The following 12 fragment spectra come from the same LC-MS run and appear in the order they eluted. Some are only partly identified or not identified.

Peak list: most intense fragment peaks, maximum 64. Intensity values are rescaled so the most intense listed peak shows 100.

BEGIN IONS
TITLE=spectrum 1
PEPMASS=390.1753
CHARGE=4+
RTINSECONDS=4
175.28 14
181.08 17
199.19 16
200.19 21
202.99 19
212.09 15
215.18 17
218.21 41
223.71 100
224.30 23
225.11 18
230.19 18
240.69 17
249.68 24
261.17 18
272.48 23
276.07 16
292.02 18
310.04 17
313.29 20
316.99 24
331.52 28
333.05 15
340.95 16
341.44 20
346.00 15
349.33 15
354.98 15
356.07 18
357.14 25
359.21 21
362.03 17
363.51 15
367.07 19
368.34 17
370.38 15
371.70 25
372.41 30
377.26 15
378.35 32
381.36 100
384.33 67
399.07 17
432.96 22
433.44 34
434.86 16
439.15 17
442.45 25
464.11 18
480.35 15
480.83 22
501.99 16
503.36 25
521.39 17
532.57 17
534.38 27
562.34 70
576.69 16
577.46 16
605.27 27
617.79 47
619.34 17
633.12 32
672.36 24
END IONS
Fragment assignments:
y3	218.21
y4	378.35
y7	619.34
b2	202.99
b10^2	434.86
b13^2	562.34
First choice: MAAQPGPGSAASPGC[+57.0215]AGA (about even)

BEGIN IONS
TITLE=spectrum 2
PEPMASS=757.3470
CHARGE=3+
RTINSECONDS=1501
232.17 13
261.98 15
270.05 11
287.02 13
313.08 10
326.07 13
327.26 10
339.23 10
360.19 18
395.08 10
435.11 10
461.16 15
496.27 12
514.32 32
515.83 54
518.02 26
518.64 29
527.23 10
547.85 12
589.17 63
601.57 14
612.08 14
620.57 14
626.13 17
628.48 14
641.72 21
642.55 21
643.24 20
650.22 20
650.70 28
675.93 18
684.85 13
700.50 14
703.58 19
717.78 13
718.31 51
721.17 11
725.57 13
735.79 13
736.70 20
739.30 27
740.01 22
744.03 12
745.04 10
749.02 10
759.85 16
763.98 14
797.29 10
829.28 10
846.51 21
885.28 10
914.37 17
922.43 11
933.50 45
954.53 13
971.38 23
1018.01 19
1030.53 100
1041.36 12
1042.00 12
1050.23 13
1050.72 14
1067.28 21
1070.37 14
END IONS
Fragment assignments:
y2	232.17
y3	360.19
y4	461.16
y6	589.17
y7	718.31
y8	846.51
y9	933.50
y10	1030.53
y10^2	515.83
y13^2	650.22
y18^2	922.43
y21^2	1050.72
b9	914.37
b10	971.38
a6	514.32
First choice: GLGQADKDEGPGDPSQEAGTQGR (almost certain)
Molecular formula: C90H144N30O39
Monoisotopic mass: 2269.0207 Da
Intensity explained: 40%
From protein: Opioid growth factor receptor (Ogfr, Q99PG2)
Protein's organism: Mus musculus
Order not fixed by the main ion series: G1-L2, G3-A5, D6-E9, P11-D13, A18-G19, G22-R23

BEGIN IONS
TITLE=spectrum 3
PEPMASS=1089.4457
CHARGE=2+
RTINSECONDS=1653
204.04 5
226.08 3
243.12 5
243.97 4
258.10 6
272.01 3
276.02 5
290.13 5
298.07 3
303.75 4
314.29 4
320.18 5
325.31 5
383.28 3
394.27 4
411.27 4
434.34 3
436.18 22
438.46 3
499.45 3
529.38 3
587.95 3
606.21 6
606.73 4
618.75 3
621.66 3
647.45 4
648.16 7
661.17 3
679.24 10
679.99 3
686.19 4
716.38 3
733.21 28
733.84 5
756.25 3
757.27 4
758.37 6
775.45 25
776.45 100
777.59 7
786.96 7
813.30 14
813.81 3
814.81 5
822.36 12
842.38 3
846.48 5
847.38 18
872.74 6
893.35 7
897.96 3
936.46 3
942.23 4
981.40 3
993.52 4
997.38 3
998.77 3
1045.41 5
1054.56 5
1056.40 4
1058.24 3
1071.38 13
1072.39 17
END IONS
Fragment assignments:
y3	436.18
y5	606.21
y8	936.46
b2	320.18
b3	434.34
b6	733.21
b7	893.35
b8	1056.40
b14^2	822.36
y2-H2O	258.10
b6-NH3	716.38
b14-H2O^2	813.30
First choice: YRNPSN[+0.9840]C[+57.0215]YGEESNAVC[+57.0215]EK (highly likely) / YRN[+0.9840]PSNC[+57.0215]YGEESNAVC[+57.0215]EK (less likely)
These differ only in where the modification sits.
Molecular formula: C88H132N26O35S2
Monoisotopic mass: 2176.8790 Da
Intensity explained: 24%
From protein: Alpha-2-macroglobulin (A2M, Q7SIH1)
Protein's organism: Bos taurus
Order not fixed by the main ion series: Y1-R2, P4-N6, G9-E10, E11-N13, C16-K18

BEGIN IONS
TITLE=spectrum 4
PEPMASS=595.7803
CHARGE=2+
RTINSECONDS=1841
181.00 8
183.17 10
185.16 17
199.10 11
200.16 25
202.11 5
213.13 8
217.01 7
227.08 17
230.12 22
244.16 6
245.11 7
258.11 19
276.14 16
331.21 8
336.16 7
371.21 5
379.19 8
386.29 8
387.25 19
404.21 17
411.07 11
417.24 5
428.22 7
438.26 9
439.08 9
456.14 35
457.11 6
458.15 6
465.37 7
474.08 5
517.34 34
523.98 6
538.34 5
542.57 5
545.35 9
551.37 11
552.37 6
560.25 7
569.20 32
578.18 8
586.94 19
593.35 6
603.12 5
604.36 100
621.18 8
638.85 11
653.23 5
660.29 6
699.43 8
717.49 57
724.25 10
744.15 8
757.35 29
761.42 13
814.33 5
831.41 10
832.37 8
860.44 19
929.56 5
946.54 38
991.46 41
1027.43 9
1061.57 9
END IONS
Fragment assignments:
y2	276.14
y3	404.21
y4	517.34
y5	604.36
y6	717.49
y8	946.54
y9	1061.57
b2	245.11
b4	474.08
y2-H2O	258.11
y3-H2O	386.29
y3-NH3	387.25
y6-H2O	699.43
y8-NH3	929.56
b2-H2O	227.08
b4-H2O	456.14
b5-H2O	569.20
b9-NH3	1027.43
a2	217.01
a3	331.21
precursor-H2O^2	586.94
First choice: EDNN[+0.9840]LSLQEK (about even) / EDN[+0.9840]NLSLQEK (about even)
These differ only in where the modification sits.
From protein: Ras GTPase-activating-like protein IQGAP1 (Iqgap1, Q9JKF1)
Protein's organism: Mus musculus

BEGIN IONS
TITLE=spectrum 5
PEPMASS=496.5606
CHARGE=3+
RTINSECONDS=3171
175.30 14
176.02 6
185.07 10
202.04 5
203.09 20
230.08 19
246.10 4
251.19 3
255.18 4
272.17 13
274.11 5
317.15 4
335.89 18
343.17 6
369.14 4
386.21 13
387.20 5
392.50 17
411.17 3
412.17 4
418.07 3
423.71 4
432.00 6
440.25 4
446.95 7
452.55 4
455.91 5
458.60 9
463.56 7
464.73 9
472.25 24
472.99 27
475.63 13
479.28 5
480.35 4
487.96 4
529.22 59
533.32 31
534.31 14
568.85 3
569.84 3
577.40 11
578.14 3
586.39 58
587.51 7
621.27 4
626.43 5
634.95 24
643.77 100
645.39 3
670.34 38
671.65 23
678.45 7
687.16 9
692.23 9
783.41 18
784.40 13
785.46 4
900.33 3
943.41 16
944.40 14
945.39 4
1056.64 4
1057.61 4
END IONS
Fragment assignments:
y2	272.17
y3	386.21
y4	533.32
y5	670.34
y5^2	335.89
y6	783.41
y6^2	392.50
y7	943.41
y7^2	472.25
y8	1056.64
y8^2	529.22
y9^2	586.39
y10^2	643.77
y11^3	458.60
b2	203.09
b3	317.15
b4	432.00
y2-NH3	255.18
b2-H2O	185.07
y11^2 or b6-H2O	687.16
y4 isotope	534.31
First choice: DSNN[+0.9840]LC[+57.0215]LHFNPR (highly likely)
Molecular formula: C62H94N20O21S
Monoisotopic mass: 1486.6623 Da
Intensity explained: 60%
From protein: Galectin-1 (Lgals1, P16045)
Protein's organism: Mus musculus
Order not fixed by the main ion series: P11-R12

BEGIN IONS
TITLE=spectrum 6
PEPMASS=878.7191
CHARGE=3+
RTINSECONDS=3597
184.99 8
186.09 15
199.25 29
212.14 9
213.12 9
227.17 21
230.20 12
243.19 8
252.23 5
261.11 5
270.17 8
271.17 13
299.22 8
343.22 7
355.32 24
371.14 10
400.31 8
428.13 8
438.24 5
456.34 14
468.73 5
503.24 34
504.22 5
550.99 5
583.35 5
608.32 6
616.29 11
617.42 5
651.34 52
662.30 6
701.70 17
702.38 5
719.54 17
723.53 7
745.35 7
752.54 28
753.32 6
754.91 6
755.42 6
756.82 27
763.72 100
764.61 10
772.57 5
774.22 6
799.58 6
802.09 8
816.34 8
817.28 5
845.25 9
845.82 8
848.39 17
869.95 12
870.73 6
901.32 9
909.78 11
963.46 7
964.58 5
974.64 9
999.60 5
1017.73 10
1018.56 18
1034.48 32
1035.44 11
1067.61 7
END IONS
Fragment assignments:
y4	503.24
y4^2	252.23
y5	616.29
y6	745.35
y8	963.46
y9^2	550.99
y14^2	752.54
y15^2	802.09
y16^2	845.25
y18^2	974.64
b3	186.09
b4	299.22
b5	428.13
a4	271.17
y7 or b9	816.34
y17^2 or b19^2	909.78
y4 isotope	504.22
y5 isotope	617.42
y8 isotope	964.58
First choice: GGALEGDSEESVSSN[+0.9840]GGHFAELPC[+57.0215]AR (about even)

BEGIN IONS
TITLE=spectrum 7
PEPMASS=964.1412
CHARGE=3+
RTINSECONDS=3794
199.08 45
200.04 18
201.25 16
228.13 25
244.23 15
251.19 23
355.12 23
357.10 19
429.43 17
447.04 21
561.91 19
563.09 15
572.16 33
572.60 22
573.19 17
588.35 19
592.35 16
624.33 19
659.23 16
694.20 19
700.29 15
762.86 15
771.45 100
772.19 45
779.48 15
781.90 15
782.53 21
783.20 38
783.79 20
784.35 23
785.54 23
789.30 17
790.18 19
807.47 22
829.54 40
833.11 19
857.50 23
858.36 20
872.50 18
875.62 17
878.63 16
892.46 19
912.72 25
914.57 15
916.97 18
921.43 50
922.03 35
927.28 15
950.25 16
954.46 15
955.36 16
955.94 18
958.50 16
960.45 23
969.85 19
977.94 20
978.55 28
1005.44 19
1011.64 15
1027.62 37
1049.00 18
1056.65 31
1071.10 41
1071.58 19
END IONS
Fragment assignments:
y6	700.29
y7	829.54
y8	958.50
y14^2	771.45
y16^2	857.50
y17^2	921.43
y18^2	977.94
y19^2	1027.62
y20^2	1071.10
b3	355.12
a2	199.08
y5 or y16^3	572.16
First choice: LLQSC[+57.0215]FSVLQGDPQAASEEEKPTAQR with an M+1 precursor (highly likely)
Molecular formula: C122H197N35O44S
Monoisotopic mass: 2888.3974 Da
Intensity explained: 30%
From protein: Zinc finger ZZ-type and EF-hand domain-containing protein 1 (Zzef1, Q5SSH7)
Protein's organism: Mus musculus
Order not fixed by the main ion series: L1-Q3, S4-F6, G11-D12, P13-E18, K21-R26

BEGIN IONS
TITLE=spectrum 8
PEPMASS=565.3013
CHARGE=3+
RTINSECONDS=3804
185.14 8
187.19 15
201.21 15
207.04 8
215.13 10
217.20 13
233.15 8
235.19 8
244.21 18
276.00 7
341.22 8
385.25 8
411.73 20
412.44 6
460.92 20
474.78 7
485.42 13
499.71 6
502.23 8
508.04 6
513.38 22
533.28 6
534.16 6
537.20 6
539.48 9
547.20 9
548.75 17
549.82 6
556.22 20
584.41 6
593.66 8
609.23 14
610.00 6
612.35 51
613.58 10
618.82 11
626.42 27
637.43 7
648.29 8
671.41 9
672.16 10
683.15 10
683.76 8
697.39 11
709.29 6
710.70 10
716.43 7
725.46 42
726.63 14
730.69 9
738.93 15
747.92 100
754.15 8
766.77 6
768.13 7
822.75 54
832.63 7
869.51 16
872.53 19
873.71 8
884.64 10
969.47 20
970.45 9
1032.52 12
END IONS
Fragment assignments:
y4	539.48
y5	626.42
y7	822.75
y7^2	411.73
b3	385.25
b4	513.38
b5	612.35
b7	872.53
y2-H2O	244.21
y5-NH3	609.23
a5	584.41
y8^2 or b8^2	485.42
y6 or b6	725.46
y8 or b8	969.47
b7 isotope	873.71
First choice: RLN[+0.9840]QVIFPVSYNDK (highly likely)
Molecular formula: C77H120N20O23
Monoisotopic mass: 1692.8835 Da
Intensity explained: 37%
From protein: N-alpha-acetyltransferase 50 (Naa50, Q6PGB6)
Protein's organism: Mus musculus
Order not fixed by the main ion series: R1-N3, I6-F7, P8-V9, Y11-K14

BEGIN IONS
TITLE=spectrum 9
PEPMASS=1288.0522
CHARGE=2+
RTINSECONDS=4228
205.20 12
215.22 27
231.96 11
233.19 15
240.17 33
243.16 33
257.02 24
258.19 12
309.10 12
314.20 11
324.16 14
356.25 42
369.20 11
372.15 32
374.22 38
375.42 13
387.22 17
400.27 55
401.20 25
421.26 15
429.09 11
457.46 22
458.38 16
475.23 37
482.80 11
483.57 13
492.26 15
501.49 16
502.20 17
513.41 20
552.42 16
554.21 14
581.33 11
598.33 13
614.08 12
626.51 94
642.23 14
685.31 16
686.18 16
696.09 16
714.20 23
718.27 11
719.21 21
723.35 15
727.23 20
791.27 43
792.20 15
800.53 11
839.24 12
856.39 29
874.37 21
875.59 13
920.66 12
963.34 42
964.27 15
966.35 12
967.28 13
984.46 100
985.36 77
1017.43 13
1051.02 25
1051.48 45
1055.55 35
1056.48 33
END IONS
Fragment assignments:
y4	513.41
y6	685.31
y9	984.46
y10	1055.55
y20^2	1051.02
b2	243.16
b3	374.22
b4	475.23
b8	874.37
b3-H2O	356.25
b5-H2O	554.21
b8-H2O	856.39
a2	215.22
y9 isotope	985.36
First choice: ELMTPAAC[+57.0215]PEPPPEAPSDGDHDEL (highly likely)
Molecular formula: C108H163N27O42S2
Monoisotopic mass: 2574.0890 Da
Intensity explained: 34%
From protein: Glucosidase 2 subunit beta (Prkcsh, O08795)
Protein's organism: Mus musculus
Order not fixed by the main ion series: E1-L2, P5-C8, P9-E14, P16-D18, G19-D20, H21-L24

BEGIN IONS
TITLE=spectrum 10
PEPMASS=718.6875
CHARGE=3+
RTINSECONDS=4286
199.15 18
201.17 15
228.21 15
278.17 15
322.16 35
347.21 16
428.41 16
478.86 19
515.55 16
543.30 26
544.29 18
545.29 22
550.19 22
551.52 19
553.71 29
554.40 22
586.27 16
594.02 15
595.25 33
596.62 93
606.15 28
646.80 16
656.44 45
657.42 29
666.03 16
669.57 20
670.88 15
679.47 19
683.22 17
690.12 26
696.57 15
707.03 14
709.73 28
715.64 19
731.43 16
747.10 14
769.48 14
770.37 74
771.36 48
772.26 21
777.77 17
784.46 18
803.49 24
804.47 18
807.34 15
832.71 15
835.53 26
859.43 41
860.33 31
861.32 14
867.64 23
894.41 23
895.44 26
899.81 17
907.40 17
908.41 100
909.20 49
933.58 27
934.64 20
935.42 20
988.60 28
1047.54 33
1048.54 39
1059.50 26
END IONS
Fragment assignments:
y2	322.16
y4	550.19
y5	679.47
y6	807.34
y7	894.41
y9^2	553.71
b4	543.30
b5	656.44
b6	770.37
b7	933.58
b8	1047.54
b15-H2O^2	907.40
b6 isotope	771.36
b7 isotope	934.64
First choice: RC[+57.0215]LLINYNPDSQELDFR with an M+1 precursor (highly likely)
Molecular formula: C93H145N27O30S
Monoisotopic mass: 2152.0371 Da
Intensity explained: 26%
From protein: Suppressor of SWI4 1 homolog (Ppan, Q91YU8)
Protein's organism: Mus musculus
Order not fixed by the main ion series: R1-L4, P9-D10, L14-D15, F16-R17

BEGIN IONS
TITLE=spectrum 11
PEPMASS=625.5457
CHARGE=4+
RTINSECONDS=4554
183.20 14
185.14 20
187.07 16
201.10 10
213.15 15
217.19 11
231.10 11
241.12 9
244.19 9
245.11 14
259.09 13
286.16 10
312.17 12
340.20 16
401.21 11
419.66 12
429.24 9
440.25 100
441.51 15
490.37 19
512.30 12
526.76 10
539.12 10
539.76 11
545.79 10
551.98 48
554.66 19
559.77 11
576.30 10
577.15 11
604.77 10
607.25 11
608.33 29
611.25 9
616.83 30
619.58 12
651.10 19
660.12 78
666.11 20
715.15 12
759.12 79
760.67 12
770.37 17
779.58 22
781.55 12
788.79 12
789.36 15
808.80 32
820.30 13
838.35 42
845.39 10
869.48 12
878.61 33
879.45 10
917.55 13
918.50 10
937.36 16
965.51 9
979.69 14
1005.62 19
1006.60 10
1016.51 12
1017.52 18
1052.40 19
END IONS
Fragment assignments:
y7	781.55
y8	878.61
y9	979.69
y12^2	660.12
b7	838.35
b7^2	419.66
b8	937.36
b9	1052.40
b9^2	526.76
b7-H2O	820.30
y12^3 or y8^2	440.25
y8 isotope	879.45
First choice: EHEDDPDVDEPLETPLSHVLGR (highly likely)
Molecular formula: C106H163N29O41
Monoisotopic mass: 2498.1561 Da
Intensity explained: 30%
From protein: UBX domain-containing protein 1 (Ubxn1, Q922Y1)
Protein's organism: Mus musculus
Order not fixed by the main ion series: E1-D7, P11-E13, L16-R22

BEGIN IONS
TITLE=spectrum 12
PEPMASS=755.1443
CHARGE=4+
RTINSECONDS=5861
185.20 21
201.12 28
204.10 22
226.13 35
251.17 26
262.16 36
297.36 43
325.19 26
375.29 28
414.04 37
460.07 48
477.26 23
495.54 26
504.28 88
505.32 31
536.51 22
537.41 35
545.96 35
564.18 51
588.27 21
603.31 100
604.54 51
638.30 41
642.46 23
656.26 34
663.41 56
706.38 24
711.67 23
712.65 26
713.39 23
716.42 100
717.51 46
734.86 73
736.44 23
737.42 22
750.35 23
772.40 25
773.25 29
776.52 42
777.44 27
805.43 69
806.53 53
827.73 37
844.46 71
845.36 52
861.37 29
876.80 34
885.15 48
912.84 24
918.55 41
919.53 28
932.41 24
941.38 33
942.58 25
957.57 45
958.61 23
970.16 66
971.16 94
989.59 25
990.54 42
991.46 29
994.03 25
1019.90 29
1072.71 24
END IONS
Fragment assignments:
y2	262.16
y3	375.29
y4	504.28
y5	603.31
y6	716.42
y7	844.46
y8	957.57
b4^2	204.10
b8	805.43
b9	918.55
b9^2	460.07
b10	989.59
b10^2	495.54
b11^2	545.96
b15^2	776.52
a7	706.38
y4 isotope	505.32
y6 isotope	717.51
b9 isotope	919.53
y8 isotope	958.61
First choice: VVHAVEVALATFNAESN[+0.9840]GSYLQLVEISR (more likely than not) / VVHAVEVALATFN[+0.9840]AESNGSYLQLVEISR (less likely)
These differ only in where the modification sits.
From protein: Alpha-2-HS-glycoprotein (AHSG, P12763)
Protein's organism: Bos taurus

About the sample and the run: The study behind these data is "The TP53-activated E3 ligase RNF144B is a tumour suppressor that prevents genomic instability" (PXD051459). The sample analysed here came from Mus musculus. Proteins were digested with trypsin. The mass spectrometer used was Orbitrap Eclipse, with HCD as the fragmentation method. Fragments were measured at unit resolution, so match them within 0.5 m/z.